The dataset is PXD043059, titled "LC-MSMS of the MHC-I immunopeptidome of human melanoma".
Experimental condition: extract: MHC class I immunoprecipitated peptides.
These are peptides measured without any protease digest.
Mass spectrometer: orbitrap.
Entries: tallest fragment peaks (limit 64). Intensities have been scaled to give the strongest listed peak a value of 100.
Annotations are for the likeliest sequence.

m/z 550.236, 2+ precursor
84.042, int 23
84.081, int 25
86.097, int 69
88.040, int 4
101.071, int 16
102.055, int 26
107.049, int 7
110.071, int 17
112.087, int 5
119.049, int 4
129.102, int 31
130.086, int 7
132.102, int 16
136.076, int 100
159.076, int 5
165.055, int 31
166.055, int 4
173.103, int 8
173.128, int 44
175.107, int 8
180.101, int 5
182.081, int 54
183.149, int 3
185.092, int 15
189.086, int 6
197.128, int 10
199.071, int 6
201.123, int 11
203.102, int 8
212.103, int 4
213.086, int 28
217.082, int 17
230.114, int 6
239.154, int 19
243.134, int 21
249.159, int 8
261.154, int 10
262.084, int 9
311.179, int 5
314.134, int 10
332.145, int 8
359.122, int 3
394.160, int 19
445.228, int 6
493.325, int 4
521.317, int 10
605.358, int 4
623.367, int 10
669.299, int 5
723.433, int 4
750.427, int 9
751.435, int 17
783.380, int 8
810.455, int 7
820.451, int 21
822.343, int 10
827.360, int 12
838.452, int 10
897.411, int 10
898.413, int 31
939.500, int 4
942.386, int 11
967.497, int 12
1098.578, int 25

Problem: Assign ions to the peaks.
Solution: 182.081 (y1), 394.160 (y3), 203.102 (b2), 332.145 (b3), 445.228 (b4), 185.092 (b2-H2O), 314.134 (b3-H2O), 175.107 (a2), 86.097 (imm(L/I)), 88.040 (imm(D)), 102.055 (imm(E)), 136.076 (imm(Y))

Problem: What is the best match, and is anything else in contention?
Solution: TTEIM[Oxidation]NPDY [99%]

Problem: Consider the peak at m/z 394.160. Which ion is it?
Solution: At m/z 394.160: y3, corresponding to the last 3 residues (PDY), charge 1+.

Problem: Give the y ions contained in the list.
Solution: y1 and y3.

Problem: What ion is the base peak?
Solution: mz=136.076; ion=imm(Y); description=the immonium ion of tyrosine